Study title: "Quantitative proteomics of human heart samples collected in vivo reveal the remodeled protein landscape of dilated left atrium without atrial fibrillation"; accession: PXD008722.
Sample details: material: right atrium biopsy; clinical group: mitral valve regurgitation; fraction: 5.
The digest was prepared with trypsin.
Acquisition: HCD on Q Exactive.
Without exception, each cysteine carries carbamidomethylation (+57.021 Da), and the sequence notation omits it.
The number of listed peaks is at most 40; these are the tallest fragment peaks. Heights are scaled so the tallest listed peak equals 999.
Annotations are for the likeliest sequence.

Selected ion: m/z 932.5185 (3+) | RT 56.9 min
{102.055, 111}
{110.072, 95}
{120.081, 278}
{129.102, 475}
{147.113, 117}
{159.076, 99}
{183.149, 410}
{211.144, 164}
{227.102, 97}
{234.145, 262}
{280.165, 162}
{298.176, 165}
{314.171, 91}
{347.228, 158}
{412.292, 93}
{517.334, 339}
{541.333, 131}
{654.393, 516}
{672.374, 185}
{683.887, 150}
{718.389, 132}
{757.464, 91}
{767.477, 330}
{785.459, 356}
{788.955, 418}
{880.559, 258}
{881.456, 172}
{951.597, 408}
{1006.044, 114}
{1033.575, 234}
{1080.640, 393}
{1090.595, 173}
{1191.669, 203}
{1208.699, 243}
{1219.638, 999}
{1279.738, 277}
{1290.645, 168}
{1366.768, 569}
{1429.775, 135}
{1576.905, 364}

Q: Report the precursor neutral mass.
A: It is 2794.534 Da, since (m/z − 1.00728) × 3 gives that value.

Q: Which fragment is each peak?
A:
y1 147.113
y2 234.145
y3 347.228
y5 517.334
y6 654.393
y7 767.477
y8 880.559
y9 951.597
y10 1080.640
y11 1208.699
y12 1279.738
y13 1366.768
y13 2+ 683.887
y15 1576.905
y15 2+ 788.955
y19 2+ 1006.044
b4 412.292
b5 541.333
b6 672.374
b7 785.459
b9 1033.575
b10 1090.595
b11 1219.638
b13 1429.775
y1-H2O 129.102
y11-NH3 1191.669
b2-NH3 211.144
a7 757.464
TG internal 159.076
EP internal 227.102
PIS-H2O internal 280.165
PIS internal 298.176
ALE internal 314.171
imm(E) 102.055
imm(H) 110.072
imm(F) 120.081

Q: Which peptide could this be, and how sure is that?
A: KVALEMLFTGEPISAQEALLHGLLSK [confident, 99%]

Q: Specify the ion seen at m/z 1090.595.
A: Assignment for m/z 1090.595: b10, i.e. the first 10 residues (KVALEMLFTG), charge 1+.

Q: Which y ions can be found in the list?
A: y1, y2, y3, y5, y6, y7, y8, y9, y10, y11, y12, y13, y15 and y19.

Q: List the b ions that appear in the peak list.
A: b4, b5, b6, b7, b9, b10, b11 and b13.